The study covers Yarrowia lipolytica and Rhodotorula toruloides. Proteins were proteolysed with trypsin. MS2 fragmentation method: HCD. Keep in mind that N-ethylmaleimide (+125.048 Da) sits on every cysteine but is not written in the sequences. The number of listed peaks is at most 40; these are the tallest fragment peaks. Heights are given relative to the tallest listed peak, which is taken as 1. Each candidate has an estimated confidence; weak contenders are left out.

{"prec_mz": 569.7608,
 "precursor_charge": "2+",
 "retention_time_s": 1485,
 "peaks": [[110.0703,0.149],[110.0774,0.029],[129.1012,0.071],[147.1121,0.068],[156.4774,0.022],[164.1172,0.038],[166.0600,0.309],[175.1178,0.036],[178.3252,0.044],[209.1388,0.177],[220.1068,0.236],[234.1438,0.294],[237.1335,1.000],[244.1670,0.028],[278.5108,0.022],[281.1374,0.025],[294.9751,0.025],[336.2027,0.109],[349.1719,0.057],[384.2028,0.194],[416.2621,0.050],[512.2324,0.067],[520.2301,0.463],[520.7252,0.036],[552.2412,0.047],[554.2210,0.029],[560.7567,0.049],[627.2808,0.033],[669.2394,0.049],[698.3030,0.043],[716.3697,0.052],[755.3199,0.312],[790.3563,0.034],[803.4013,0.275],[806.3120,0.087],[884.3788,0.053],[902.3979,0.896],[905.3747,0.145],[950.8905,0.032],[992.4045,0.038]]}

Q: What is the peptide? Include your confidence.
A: VHFGGEYDSK 0.99

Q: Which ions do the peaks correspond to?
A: 147.1121 [y1]; 234.1438 [y2]; 349.1719 [y3]; 512.2324 [y4]; 698.3030 [y6]; 755.3199 [y7]; 902.3979 [y8]; 520.2301 [y9^2]; 237.1335 [b2]; 384.2028 [b3]; 627.2808 [b6]; 790.3563 [b7]; 905.3747 [b8]; 992.4045 [b9]; 129.1012 [y1-18]; 884.3788 [y8-18]; 209.1388 [a2]; 560.7567 [precursor-18^2]; 110.0703 [H immonium]

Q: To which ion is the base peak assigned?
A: That peak, m/z 237.1335, is b2: the first 2 residues (VH), charge 1+.

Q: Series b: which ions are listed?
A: b2, b3, b6, b7, b8 and b9.